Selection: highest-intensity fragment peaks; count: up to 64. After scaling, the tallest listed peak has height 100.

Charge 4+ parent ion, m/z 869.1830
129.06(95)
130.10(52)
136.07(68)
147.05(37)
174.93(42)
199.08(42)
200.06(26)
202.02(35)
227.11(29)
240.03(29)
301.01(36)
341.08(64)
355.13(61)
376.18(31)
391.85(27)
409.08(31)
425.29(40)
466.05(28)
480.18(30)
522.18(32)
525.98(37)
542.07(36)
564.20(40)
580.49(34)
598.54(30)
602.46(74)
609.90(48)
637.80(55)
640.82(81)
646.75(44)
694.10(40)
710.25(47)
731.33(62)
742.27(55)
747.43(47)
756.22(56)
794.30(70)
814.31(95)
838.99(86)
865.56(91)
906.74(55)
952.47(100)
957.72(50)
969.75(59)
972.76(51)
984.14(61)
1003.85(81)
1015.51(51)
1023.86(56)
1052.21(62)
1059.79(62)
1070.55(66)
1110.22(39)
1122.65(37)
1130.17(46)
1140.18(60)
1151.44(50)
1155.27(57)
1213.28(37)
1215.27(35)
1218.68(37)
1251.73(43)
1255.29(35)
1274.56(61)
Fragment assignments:
129.06	y1-H2O+
602.46	y5+
731.33	y6+
1274.56	y11+
1023.86	y19++
957.72	y8+
1151.44	b25++
147.05	y1+
525.98	b12++
376.18	y3+
Candidate: KAPGFGGFGSSGGSSM(+15.99)SNSAVSLITDTIIEPEKTK
Assignment confidence: 99%
Modifications: oxidation on M16
Chemical formula: C149H241N39O54S
Monoisotopic mass: 3472.7032 Da
Mass error: -0.1 ppm
Intensity explained: 17%
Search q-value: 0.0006
Neutral mass: 3472.703 Da

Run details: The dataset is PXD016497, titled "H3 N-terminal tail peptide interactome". organism=Xenopus laevis. Conditions of this sample: material: egg extract; extract: biotinylated H3.3 N-terminal tail peptide pull-down, streptavidin beads. Protease: trypsin. Measured on Orbitrap Fusion (HCD). Low-resolution MS/MS; allow 0.5 m/z on fragment masses.